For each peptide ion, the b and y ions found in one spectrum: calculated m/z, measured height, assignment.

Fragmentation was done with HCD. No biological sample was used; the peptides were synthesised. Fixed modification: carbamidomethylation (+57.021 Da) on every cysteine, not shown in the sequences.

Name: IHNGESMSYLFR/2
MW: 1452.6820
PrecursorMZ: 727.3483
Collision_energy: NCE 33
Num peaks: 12
175.119 27 y_1
251.150 63 b_2
322.187 4 y_2
365.193 13 b_3
435.271 4 y_3
598.335 5 y_4
670.806 30 y_11²⁺
816.407 6 y_6
903.439 21 y_7
1032.482 5 y_8
1089.503 40 y_9
1203.546 100 y_10

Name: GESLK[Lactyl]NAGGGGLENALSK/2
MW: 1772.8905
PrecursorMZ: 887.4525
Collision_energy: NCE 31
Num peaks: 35
147.113 28 y_1
187.071 27 b_2
234.145 61 y_2
274.103 51 b_3
347.229 16 y_3
387.187 31 b_4
418.266 16 y_4
472.228 10 b_10²⁺
473.254 1 y_10²⁺
532.309 30 y_5
557.280 5 b_12²⁺
587.304 15 b_5
621.802 3 b_13²⁺
661.352 34 y_6
694.362 8 y_14²⁺
701.346 8 b_6
750.904 3 y_15²⁺
770.884 2 b_16²⁺
772.384 16 b_7
774.436 10 y_7
794.420 8 y_16²⁺
814.400 1 b_17²⁺
829.405 2 b_8
831.457 8 y_8
886.427 2 b_9
943.448 1 b_10
945.500 36 y_10
1002.521 100 y_11
1073.559 72 y_12
1113.553 1 b_12
1187.601 78 y_13
1242.596 4 b_13
1387.718 19 y_14
1427.676 5 b_15
1500.802 1 y_15

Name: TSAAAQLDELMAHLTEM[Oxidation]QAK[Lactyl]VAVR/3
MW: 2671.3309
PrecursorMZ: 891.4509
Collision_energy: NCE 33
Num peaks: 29
175.119 76 y_1
189.087 35 b_2
260.124 80 b_3
274.187 15 y_2
331.161 61 b_4
345.224 36 y_3
402.198 25 b_5
444.293 33 y_4
644.409 28 y_5
715.446 29 y_6
735.890 46 y_12²⁺
771.409 23 y_13²⁺
836.929 15 y_14²⁺
843.505 28 y_7
893.471 46 y_15²⁺
957.992 37 y_16²⁺
990.540 25 y_8
1015.506 94 y_17²⁺
1072.048 100 y_18²⁺
1119.583 30 y_9
1136.077 28 y_19²⁺
1171.596 72 y_20²⁺
1207.114 34 y_21²⁺
1220.630 76 y_10
1242.633 19 y_22²⁺
1333.714 58 y_11
1470.773 48 y_12
1541.810 24 y_13
1672.851 12 y_14